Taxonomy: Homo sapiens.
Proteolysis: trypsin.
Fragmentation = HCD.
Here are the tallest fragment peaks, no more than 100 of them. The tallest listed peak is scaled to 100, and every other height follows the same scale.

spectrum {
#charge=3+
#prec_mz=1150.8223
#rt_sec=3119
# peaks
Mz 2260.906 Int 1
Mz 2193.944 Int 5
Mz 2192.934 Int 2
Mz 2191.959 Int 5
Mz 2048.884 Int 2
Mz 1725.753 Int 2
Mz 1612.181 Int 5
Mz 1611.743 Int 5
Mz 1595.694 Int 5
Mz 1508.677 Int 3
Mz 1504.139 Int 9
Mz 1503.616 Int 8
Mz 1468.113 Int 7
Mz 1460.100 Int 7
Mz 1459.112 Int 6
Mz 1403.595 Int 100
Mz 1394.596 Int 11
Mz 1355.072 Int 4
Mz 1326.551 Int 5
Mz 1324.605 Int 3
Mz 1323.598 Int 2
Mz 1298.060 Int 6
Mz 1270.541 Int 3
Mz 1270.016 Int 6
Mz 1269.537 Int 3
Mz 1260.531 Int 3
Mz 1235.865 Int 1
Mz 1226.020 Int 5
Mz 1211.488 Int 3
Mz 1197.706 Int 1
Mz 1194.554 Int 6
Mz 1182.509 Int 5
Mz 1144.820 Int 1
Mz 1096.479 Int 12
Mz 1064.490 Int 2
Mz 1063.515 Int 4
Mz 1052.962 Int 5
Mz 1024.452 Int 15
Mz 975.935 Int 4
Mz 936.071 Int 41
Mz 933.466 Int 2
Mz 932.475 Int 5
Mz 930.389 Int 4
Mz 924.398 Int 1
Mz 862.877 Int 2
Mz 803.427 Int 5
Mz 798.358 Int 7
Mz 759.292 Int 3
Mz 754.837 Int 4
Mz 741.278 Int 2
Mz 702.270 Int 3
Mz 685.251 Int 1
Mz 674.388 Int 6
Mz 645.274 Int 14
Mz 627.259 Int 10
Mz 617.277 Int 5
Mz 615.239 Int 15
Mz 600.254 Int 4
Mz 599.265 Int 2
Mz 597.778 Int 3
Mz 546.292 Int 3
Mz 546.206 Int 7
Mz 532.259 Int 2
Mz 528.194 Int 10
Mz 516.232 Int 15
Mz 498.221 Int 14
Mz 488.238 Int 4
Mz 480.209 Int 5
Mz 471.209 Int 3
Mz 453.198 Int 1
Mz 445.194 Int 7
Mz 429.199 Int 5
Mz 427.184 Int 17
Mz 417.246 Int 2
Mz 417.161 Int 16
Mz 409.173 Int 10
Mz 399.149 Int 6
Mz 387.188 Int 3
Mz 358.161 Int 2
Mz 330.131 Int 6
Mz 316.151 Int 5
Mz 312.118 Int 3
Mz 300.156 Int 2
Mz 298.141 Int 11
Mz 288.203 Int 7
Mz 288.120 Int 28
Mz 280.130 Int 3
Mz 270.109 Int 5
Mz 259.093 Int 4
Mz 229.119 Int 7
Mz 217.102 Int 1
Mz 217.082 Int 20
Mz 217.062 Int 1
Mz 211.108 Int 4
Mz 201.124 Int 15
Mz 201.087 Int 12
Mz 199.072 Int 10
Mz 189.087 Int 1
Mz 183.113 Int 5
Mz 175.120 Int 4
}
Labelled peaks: 175.12 y1, 288.20 y2, 417.25 y3, 546.29 y4, 674.39 y5, 803.43 y6, 932.48 y7, 1063.52 y8, 532.26 y8^2, 1194.55 y9, 597.78 y9^2, 1323.60 y10, 1508.68 y12, 754.84 y12^2, 1595.69 y13, 798.36 y13^2, 862.88 y14^2, 975.94 y16^2, 1024.45 y17^2, 1052.96 y18^2, 2191.96 y19, 1096.48 y19^2, 1182.51 y21^2, 1226.02 y22^2, 1269.54 y23^2, 1298.06 y24^2, 1326.55 y25^2, 1355.07 y26^2, 1403.60 y27^2, 1468.11 y28^2, 1503.62 y29^2, 229.12 b2, 316.15 b3, 445.19 b4, 516.23 b5, 645.27 b6, 1260.53 y23-18^2, 1394.60 y27-18^2, 1459.11 y28-18^2, 211.11 b2-18, 298.14 b3-18, 427.18 b4-18, 498.22 b5-18, 627.26 b6-18, 201.12 a2, 488.24 a5, 617.28 a6, 1144.82 precursor-18^3, 189.09 internal-SE-28, 199.07 internal-SE-18, 201.09 internal-EA, 217.08 internal-SE, 259.09 internal-EE, 270.11 internal-SEA-18, 288.12 internal-SEA, 312.12 internal-EAE-18, 330.13 internal-EAE, 387.19 internal-EEK, 417.16 internal-SEAE, 453.20 internal-PPEE
Best hit: EVSEAEPGGGSSGDSGPPEESGQEMMEEKEEIR
Reliability: 0.99
Chemical formula: C137H216N38O62S2 | Calculated monoisotopic mass: 3449.4359 Da | Mass error: +2.7 ppm | Share of listed intensity explained: 72% | Cleavages seen: 28 of 32 | Measured neutral mass: 3449.445 Da | Order not shown by the fragments: E1-V2, G13-D14, P18-E19, G22-Q23